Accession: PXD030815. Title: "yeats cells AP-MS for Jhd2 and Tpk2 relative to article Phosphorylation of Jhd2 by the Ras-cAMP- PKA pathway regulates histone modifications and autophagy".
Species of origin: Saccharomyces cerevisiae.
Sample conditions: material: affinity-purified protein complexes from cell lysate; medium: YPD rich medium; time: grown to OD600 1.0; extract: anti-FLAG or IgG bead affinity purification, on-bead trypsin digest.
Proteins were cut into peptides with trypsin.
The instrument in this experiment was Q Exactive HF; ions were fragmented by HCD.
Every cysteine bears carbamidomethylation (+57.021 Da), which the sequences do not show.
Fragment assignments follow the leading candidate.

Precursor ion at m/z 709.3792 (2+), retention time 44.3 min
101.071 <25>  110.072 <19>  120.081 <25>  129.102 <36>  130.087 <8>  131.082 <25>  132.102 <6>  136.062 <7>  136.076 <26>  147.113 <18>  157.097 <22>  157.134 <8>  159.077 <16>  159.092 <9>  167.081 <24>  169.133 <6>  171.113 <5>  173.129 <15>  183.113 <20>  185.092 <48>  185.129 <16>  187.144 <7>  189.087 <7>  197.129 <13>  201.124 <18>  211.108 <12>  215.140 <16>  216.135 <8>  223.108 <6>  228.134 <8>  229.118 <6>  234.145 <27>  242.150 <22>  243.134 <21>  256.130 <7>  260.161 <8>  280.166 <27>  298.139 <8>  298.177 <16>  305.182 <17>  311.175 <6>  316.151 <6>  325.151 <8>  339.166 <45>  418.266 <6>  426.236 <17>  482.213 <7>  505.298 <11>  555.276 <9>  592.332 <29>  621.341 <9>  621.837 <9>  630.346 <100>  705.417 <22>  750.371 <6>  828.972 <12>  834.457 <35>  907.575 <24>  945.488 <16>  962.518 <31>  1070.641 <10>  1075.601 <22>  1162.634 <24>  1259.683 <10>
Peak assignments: y1 147.113, y2 234.145, y3 305.182, y4 418.266, y5 505.298, y6 592.332, y7 705.417, y8 834.457, y9 962.518, y10 1075.601, y11 1162.634, y12 1259.683, y12^2+ 630.346, b2 159.077, b3 256.130, y1-H2O 129.102, y1-NH3 130.087, y2-H2O 216.135, y9-NH3 945.488, y12-H2O^2+ 621.341, y12-NH3^2+ 621.837, b4-H2O 325.151, a2 131.082, a3 228.134, internal PS-CO 157.097, internal LA-CO 157.134, internal PS-H2O 167.081, internal SL-CO 173.129, internal SL-H2O 183.113, internal PS 185.092, internal LA 185.129, internal SL 201.124, internal EL-CO 215.140, internal LQ 242.150, internal EL 243.134, internal PSL-H2O 280.166, internal PSL 298.177, internal PSLQ 426.236, internal PSLQE 555.276, Imm-Q 101.071
Putative IDs:
1. SAPSLQELSSLASK - high, 99%
PTMs: none | Calculated mass: 1416.7460 Da | Explained intensity: 74% | Bonds covered: 12 of 13 | From protein: Styryl dye vacuolar localization protein 3 (SVL3, Q03088) | Position in protein: 86-99 | Taxon: Saccharomyces cerevisiae